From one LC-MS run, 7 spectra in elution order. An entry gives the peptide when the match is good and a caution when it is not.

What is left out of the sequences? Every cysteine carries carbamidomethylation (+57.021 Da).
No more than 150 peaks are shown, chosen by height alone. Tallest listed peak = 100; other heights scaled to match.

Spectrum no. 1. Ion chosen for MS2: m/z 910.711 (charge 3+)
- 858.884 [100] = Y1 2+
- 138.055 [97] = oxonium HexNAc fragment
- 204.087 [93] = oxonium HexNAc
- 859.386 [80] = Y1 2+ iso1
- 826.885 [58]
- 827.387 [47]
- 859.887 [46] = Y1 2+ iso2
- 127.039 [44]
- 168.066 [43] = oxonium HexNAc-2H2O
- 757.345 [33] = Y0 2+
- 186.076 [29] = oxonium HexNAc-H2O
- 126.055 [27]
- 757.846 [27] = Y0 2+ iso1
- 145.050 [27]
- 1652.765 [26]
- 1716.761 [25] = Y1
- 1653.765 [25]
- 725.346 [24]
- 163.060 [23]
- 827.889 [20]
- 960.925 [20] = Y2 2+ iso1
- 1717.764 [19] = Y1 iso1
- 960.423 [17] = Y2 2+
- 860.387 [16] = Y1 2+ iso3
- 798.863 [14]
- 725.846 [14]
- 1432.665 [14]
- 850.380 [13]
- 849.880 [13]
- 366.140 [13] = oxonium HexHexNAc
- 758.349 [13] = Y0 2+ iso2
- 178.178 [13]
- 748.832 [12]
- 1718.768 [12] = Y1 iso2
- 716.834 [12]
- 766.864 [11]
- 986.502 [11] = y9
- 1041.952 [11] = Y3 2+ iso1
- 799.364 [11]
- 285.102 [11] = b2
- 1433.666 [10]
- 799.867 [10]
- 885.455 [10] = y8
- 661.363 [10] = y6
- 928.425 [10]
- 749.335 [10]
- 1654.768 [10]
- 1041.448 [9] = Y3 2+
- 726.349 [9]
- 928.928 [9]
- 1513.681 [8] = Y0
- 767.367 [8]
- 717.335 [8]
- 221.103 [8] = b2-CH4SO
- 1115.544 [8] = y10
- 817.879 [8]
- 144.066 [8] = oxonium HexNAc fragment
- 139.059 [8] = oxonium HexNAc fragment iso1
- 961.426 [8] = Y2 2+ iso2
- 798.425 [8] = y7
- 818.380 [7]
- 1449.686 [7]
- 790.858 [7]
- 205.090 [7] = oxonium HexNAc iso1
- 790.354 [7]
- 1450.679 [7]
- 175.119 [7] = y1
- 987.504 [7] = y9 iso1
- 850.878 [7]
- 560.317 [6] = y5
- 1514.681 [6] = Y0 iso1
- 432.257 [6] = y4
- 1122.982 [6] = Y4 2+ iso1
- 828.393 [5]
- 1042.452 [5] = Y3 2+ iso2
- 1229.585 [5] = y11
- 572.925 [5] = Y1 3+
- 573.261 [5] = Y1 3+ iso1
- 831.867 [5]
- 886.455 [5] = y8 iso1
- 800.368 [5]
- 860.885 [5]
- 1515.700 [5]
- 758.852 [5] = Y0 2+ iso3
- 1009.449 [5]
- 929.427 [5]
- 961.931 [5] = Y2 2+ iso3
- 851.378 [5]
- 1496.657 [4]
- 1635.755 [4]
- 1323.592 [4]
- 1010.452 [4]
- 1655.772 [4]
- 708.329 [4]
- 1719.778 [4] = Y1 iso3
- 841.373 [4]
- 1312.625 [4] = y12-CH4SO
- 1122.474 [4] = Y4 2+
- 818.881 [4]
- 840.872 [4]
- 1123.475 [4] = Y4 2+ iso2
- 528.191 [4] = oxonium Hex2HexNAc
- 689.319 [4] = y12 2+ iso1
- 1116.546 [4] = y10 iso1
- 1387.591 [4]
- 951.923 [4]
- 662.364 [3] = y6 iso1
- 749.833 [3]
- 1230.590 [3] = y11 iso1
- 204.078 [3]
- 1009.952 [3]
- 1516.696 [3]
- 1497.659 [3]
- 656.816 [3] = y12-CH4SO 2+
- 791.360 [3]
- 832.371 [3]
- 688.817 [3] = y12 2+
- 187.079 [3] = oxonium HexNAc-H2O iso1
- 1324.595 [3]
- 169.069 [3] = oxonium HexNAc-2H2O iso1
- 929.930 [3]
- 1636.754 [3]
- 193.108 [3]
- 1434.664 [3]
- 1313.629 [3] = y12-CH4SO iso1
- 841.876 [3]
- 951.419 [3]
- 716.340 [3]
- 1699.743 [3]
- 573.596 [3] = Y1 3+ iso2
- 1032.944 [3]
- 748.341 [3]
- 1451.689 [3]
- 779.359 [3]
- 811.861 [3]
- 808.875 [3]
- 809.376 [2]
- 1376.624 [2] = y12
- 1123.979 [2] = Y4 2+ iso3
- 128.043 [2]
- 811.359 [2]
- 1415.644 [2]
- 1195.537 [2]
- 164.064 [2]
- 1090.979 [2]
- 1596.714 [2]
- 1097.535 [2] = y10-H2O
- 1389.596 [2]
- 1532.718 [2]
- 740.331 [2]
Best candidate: HM(+15.99)N(+1216.42)ETSHTQGSLR
Match probability: 90%
Calculated mass: 2729.0968 Da | Share of listed intensity explained: 55%

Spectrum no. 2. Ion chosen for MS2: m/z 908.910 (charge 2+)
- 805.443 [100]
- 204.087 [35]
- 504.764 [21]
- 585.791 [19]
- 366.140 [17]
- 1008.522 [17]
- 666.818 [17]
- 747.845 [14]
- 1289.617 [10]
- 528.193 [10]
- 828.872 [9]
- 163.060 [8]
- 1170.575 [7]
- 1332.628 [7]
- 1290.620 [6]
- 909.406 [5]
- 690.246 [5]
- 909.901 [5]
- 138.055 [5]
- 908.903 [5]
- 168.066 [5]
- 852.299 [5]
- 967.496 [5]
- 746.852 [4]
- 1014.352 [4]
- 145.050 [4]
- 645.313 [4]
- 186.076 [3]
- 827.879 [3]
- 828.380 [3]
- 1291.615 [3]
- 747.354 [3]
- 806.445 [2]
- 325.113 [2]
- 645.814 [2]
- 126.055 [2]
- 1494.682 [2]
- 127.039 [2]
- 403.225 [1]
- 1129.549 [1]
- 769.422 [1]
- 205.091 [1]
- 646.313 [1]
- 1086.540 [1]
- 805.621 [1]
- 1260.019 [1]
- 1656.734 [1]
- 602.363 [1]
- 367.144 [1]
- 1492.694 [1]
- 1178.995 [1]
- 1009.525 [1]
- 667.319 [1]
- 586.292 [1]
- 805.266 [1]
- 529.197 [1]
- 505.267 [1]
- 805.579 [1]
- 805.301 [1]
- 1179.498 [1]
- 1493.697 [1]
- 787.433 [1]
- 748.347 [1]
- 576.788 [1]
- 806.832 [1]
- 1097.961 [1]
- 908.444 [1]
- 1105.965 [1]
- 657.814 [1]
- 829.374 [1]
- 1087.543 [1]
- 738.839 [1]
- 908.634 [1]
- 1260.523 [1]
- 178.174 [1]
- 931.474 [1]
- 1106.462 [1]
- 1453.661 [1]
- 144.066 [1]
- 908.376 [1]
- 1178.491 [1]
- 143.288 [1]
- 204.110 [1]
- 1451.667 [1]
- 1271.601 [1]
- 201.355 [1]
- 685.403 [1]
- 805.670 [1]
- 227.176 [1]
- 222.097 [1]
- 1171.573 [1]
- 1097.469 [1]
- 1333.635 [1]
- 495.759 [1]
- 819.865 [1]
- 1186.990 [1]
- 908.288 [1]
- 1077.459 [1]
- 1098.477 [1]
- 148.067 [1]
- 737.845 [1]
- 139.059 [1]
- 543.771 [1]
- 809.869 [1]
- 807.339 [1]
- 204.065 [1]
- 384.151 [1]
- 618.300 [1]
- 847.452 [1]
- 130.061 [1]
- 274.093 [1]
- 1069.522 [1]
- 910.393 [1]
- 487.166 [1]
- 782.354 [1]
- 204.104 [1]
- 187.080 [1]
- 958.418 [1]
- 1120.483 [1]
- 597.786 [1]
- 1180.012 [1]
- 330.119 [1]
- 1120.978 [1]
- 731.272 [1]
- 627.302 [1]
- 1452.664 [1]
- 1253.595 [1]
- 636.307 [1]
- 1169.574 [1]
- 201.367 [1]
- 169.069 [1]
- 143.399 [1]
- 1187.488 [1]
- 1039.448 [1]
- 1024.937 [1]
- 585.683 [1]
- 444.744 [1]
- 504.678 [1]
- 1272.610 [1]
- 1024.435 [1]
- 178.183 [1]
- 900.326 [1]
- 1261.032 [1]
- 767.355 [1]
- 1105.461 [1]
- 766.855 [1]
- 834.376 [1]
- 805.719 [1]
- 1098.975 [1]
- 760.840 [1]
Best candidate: none found

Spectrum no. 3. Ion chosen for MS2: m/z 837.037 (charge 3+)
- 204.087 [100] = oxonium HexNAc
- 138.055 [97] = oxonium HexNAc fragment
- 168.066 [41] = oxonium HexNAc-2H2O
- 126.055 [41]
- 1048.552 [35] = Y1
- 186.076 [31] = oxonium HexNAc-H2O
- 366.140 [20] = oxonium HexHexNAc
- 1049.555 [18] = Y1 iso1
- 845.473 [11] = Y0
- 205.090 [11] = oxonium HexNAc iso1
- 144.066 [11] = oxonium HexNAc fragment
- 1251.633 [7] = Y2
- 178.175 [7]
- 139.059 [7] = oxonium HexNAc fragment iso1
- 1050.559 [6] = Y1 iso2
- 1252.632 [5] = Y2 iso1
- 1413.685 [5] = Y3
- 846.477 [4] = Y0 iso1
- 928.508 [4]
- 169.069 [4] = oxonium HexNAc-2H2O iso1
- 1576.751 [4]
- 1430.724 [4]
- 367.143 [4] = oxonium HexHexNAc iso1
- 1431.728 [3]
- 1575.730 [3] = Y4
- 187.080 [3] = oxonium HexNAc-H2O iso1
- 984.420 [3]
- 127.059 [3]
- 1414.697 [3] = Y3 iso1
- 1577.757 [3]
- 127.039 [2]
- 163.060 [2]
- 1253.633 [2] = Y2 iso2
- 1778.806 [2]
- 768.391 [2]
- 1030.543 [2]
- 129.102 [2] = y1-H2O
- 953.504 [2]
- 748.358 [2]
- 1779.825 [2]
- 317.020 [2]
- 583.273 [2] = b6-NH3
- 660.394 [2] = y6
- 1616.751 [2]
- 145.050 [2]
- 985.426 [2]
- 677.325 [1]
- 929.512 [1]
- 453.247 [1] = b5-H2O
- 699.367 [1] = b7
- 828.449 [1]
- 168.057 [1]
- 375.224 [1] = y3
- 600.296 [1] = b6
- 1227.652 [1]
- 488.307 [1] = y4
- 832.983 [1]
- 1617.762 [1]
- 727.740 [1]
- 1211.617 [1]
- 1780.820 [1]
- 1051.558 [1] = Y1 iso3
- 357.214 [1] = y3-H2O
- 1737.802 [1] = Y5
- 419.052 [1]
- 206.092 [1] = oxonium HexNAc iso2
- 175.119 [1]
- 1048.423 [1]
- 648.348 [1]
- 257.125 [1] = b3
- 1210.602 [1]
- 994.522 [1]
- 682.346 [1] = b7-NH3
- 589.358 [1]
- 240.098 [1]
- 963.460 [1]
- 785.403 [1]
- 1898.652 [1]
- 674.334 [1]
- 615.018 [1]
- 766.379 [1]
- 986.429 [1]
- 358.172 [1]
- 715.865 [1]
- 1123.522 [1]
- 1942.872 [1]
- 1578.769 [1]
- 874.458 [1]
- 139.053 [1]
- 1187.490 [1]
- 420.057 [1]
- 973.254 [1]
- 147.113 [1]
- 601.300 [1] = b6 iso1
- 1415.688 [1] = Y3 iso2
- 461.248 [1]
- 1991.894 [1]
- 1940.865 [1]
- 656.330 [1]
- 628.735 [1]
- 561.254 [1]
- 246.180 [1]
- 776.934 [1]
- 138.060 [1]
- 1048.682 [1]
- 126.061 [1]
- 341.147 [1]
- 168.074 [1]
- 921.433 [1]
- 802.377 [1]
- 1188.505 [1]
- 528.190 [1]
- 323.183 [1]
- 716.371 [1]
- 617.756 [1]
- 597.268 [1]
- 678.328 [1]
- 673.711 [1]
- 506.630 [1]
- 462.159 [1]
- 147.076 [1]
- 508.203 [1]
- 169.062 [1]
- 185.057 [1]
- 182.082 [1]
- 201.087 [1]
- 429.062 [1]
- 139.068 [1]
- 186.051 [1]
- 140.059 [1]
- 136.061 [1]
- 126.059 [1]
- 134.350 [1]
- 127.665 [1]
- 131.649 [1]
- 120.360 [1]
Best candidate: AN(+1663.61)ATIEVK
Match probability: 90%
Calculated mass: 2508.0736 Da | Share of listed intensity explained: 74%

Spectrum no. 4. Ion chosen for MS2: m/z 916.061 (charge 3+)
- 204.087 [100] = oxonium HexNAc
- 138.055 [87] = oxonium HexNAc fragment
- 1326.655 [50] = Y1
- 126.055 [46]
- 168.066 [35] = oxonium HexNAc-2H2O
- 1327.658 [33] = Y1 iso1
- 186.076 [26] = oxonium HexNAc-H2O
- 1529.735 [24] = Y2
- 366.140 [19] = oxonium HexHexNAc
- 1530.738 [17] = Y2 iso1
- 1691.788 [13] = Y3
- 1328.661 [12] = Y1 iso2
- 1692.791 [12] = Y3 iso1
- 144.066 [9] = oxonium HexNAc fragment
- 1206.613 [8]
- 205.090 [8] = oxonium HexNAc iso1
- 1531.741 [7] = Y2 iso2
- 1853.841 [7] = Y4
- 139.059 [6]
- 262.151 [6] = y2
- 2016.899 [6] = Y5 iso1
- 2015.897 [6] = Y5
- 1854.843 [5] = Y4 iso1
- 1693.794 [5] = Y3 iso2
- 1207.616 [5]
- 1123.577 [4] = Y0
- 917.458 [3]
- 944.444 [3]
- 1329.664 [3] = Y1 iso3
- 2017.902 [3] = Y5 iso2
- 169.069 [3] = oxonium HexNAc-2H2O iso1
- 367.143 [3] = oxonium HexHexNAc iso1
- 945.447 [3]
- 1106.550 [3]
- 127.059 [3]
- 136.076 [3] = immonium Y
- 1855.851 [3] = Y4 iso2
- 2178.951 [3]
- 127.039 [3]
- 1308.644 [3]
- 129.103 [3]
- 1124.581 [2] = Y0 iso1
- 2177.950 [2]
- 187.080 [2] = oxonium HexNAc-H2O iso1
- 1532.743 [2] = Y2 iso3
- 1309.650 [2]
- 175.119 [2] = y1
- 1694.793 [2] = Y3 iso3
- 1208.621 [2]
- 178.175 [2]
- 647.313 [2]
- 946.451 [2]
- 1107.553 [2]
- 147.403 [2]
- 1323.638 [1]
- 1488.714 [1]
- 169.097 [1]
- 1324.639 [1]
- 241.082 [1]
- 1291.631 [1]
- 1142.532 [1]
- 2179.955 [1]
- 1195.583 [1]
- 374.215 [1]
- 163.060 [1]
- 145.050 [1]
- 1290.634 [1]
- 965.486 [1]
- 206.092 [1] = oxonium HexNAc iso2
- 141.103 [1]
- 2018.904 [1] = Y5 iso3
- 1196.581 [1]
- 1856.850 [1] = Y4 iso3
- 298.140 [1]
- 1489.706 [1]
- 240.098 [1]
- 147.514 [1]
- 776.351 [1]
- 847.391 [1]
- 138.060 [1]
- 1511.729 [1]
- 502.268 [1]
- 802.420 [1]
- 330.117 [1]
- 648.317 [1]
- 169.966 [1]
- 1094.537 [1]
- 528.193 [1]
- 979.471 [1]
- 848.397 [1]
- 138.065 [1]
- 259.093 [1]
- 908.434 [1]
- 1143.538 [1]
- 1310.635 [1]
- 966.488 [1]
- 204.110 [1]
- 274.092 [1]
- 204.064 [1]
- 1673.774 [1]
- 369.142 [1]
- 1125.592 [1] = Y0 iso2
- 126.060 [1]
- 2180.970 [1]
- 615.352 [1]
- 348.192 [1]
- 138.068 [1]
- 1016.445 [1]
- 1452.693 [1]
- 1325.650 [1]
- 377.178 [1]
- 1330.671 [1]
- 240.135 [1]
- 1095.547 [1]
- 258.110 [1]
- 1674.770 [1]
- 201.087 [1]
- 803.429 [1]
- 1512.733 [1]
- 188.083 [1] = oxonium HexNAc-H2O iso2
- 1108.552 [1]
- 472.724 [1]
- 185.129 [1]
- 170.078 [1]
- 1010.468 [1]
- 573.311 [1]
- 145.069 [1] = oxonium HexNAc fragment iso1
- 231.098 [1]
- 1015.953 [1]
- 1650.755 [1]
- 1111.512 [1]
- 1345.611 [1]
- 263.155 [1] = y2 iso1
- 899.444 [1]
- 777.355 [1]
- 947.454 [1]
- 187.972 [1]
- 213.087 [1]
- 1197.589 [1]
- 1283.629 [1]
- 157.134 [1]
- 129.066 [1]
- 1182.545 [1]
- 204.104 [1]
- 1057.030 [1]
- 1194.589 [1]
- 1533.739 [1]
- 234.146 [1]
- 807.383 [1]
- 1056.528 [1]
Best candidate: LAYATIN(+1622.58)DSR
Match probability: 90%
Calculated mass: 2745.1485 Da | Share of listed intensity explained: 76%

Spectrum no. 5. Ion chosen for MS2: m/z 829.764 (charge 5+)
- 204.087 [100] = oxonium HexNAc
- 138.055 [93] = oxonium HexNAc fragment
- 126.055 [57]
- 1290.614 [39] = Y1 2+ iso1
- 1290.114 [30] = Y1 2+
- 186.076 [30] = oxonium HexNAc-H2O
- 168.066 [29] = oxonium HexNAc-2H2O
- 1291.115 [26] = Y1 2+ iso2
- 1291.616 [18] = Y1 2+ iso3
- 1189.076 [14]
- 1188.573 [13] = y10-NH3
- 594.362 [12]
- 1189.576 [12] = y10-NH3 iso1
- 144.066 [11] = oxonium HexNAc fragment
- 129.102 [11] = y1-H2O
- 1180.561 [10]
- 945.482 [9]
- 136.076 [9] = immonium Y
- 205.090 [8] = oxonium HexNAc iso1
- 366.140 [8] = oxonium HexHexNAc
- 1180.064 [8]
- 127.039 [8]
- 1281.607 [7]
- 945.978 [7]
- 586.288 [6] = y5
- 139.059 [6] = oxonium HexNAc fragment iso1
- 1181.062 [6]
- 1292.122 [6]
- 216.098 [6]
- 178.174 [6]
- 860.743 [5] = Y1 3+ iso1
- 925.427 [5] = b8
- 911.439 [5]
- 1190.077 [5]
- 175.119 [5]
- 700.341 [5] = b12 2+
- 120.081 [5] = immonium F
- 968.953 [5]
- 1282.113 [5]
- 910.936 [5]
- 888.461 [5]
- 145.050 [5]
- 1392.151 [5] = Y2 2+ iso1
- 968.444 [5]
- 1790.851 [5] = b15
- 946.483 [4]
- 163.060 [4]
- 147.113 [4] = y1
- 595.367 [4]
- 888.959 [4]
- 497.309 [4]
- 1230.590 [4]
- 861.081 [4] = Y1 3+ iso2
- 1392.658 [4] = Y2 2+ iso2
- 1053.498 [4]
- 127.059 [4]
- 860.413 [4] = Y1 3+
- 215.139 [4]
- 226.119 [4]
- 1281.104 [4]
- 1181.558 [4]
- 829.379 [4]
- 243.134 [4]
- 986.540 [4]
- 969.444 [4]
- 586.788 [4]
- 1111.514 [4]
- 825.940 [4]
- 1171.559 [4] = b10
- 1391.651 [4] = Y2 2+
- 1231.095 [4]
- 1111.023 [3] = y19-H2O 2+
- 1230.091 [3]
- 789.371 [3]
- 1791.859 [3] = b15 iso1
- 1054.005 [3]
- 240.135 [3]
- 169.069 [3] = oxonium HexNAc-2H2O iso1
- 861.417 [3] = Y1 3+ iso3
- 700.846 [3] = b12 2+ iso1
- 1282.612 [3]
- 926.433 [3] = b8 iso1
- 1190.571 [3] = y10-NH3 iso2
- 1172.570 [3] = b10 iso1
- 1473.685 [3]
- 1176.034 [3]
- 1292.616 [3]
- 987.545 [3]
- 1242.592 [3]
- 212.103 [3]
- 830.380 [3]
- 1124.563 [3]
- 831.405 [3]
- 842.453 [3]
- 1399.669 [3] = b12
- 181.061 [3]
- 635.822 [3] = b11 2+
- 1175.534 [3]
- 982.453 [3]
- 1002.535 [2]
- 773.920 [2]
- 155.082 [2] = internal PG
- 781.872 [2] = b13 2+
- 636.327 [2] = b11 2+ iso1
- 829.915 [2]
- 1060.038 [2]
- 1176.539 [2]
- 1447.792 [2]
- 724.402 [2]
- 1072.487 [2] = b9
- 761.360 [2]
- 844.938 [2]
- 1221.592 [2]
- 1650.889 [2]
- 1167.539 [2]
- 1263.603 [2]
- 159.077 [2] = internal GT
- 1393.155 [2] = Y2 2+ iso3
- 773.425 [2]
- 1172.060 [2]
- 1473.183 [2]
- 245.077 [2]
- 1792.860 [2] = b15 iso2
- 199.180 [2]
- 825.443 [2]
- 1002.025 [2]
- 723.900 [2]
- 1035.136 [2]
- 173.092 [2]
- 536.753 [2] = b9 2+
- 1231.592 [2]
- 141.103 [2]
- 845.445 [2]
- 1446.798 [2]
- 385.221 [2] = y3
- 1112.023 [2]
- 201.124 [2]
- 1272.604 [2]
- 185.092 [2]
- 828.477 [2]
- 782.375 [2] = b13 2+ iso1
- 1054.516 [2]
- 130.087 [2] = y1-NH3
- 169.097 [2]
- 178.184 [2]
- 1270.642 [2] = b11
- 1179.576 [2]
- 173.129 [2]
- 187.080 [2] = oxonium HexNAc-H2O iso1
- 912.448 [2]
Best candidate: HNFRPGTDFVVEYIDSNHTK carrying about 1769 Da of N-glycan of unsettled composition
Match probability: 90%

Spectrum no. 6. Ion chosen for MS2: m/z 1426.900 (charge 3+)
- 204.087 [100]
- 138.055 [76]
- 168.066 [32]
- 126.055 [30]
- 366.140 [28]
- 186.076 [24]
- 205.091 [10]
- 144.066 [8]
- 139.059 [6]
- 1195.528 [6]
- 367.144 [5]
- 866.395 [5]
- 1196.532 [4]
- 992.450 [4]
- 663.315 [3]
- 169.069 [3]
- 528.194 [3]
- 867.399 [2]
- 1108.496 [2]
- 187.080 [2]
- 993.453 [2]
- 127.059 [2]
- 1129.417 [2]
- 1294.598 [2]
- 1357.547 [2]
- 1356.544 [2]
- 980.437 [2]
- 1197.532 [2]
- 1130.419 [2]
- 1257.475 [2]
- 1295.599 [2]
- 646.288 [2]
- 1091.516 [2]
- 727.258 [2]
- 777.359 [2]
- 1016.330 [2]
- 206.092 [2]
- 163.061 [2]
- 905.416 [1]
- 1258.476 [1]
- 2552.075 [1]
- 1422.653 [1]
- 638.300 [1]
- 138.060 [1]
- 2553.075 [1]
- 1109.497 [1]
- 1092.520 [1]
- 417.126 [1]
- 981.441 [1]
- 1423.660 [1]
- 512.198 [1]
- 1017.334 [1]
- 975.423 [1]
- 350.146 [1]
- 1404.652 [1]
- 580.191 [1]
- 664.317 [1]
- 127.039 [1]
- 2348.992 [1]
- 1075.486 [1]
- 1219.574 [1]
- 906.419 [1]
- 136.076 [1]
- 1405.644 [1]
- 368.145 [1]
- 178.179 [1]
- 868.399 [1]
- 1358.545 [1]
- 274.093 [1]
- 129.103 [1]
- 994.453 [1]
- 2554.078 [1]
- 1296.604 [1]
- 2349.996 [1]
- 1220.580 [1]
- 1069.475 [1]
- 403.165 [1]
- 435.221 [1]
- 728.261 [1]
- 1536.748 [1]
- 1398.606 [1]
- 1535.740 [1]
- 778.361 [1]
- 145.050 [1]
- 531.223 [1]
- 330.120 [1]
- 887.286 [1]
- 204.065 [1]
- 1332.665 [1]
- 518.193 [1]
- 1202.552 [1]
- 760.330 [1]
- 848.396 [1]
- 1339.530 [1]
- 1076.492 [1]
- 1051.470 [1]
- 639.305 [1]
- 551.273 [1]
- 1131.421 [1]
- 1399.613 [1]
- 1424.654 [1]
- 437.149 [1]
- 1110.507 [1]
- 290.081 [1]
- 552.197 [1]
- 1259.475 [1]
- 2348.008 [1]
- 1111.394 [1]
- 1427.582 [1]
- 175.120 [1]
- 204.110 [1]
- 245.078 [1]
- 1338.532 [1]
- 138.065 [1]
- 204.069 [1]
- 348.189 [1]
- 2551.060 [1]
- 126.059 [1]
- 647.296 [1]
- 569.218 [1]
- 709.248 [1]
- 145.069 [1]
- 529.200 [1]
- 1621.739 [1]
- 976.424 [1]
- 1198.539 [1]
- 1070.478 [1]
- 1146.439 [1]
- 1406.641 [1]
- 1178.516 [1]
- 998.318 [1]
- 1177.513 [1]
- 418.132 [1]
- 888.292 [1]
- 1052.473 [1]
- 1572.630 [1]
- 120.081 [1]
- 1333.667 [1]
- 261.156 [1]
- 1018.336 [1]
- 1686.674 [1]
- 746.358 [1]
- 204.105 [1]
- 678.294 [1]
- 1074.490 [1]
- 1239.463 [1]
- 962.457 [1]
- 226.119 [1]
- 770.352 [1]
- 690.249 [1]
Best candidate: no reliable match

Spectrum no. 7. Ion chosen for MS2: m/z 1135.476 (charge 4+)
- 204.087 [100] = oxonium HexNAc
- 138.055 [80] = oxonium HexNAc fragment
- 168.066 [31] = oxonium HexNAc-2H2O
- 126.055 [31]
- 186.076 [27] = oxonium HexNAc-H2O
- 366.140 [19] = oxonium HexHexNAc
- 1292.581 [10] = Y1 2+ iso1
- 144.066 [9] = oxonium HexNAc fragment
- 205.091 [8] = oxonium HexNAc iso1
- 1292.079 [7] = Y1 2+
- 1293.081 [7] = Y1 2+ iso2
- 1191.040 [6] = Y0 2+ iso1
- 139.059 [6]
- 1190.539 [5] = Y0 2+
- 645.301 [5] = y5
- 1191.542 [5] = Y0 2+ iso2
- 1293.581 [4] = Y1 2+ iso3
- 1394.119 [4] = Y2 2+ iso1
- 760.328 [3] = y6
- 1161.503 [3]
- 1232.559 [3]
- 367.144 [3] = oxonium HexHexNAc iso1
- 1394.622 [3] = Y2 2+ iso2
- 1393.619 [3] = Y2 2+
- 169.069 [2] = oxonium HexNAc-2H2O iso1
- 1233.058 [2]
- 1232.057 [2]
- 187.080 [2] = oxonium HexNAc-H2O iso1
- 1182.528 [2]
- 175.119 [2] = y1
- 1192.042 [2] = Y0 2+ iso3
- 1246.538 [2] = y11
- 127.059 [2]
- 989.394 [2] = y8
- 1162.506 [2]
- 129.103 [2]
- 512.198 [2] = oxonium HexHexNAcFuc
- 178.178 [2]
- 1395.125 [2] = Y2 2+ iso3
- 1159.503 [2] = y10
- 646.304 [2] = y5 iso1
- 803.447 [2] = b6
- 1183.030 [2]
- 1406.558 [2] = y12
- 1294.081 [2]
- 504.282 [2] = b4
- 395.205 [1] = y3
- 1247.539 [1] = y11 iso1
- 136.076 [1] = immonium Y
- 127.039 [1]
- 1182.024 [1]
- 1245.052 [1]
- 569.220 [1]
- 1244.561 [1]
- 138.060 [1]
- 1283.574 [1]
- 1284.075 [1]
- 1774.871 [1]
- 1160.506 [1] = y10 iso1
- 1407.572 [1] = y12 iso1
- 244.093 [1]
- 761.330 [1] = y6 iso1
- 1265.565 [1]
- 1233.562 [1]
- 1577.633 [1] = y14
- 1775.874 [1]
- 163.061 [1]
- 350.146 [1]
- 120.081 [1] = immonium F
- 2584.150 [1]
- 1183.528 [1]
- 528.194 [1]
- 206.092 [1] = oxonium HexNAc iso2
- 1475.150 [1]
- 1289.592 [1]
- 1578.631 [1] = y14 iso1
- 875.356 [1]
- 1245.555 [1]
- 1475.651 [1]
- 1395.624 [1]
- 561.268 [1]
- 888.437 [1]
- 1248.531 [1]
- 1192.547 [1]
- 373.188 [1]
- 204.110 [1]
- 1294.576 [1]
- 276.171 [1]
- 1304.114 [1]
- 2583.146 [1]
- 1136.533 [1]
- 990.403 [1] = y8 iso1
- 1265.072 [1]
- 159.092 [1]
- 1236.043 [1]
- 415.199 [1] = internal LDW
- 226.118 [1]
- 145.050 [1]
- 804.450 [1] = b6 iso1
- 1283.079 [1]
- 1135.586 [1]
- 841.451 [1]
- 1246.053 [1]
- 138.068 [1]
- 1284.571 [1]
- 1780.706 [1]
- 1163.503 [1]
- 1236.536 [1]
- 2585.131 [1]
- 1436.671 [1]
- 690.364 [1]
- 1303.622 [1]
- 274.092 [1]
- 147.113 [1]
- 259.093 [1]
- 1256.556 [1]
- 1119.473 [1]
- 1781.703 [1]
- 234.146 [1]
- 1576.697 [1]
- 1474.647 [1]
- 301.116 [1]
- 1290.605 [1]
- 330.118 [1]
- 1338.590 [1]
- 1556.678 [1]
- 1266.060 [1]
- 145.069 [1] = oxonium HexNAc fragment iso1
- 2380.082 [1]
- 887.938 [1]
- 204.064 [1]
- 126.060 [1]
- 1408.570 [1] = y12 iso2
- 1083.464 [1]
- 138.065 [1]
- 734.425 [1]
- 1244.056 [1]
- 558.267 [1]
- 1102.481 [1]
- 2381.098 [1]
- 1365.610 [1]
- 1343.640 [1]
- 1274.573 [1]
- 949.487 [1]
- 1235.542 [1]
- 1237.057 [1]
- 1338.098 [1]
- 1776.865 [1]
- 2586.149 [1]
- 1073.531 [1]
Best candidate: FKLDWLGNCSGLNDDSYGYR, glycosylated (about 2159 Da of glycan, composition uncertain)
Match probability: 90%

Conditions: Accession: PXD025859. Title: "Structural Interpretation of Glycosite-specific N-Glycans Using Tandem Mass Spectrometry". Sample details: organism: Mus musculus; material: brain; treatment: untreated; extract: MAX glycopeptide enrichment. The proteins underwent trypsin digestion. Fragmentation: HCD; instrument: Orbitrap Fusion Lumos.